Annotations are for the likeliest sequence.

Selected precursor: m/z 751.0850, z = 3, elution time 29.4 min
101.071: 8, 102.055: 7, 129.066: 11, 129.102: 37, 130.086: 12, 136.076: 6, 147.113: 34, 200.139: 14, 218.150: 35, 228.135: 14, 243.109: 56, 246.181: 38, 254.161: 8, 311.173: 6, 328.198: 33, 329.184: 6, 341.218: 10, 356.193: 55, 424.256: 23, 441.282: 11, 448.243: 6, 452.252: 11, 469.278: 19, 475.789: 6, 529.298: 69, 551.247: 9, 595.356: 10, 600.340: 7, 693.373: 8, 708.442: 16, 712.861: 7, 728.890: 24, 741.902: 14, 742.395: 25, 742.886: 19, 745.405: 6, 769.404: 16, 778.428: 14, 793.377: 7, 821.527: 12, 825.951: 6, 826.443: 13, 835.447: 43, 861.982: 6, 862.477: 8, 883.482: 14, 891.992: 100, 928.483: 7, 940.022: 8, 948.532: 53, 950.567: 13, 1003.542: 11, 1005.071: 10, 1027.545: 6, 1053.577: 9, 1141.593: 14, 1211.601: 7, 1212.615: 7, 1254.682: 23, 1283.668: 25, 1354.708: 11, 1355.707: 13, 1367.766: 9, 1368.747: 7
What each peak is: 147.113 -> y1+; 246.181 -> y2+; 529.298 -> y5+; 600.340 -> y11++; 693.373 -> y13++; 728.890 -> y14++; 778.428 -> y15++; 835.447 -> y16++; 891.992 -> y17++; 948.532 -> y18++; 1005.071 -> y19++; 129.066 -> b2+; 243.109 -> b3+; 356.193 -> b4+; 469.278 -> b5+; 861.982 -> b17++; 1003.542 -> b20++; 129.102 -> y1-H2O+; 130.086 -> y1-NH3+; 1053.577 -> y10-H2O+; 826.443 -> y16-H2O++; 883.482 -> y17-NH3++; 940.022 -> y18-NH3++; 452.252 -> b5-NH3+; 101.071 -> a2+; 328.198 -> a4+; 441.282 -> a5+; 745.405 -> parent-NH3+++; 200.139 -> int. NL-CO; 228.135 -> int. NL; 341.218 -> int. NLI; 862.477 -> b17++ iso1
ID: GANLILNVAADKTGRLDPADVK
Match confidence: confident, 99%
Modified residues: none
Formula: C97H167N29O32
Calculated monoisotopic mass: 2250.2332 Da
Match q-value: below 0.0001
Order taken from the database: G1-A2, A10-D11, K12-D17, P18-D20
Further peaks fit a co-eluting peptide: PRDIIILECTEAK/2 at m/z 750.91, with 218.150 -> y2+; 254.161 -> b2+; 448.243 -> y4+; 551.247 -> y5+; 595.356 -> b5+; 708.442 -> b6+; 793.377 -> y7+; 821.527 -> b7+; 950.567 -> b8+; 1283.668 -> b11+; 1354.708 -> b12+

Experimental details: Species sampled: Akkermansia muciniphila ATCC BAA-835. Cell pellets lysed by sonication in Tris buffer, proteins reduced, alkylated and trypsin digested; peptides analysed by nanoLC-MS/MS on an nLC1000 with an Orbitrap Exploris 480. Sample details: strain: MucT (ATCC BAA-835); material: cells; medium: basal medium; treatment: vehicle control; time: 12 h. Proteins were digested with trypsin. Acquisition: HCD on Orbitrap Exploris 480.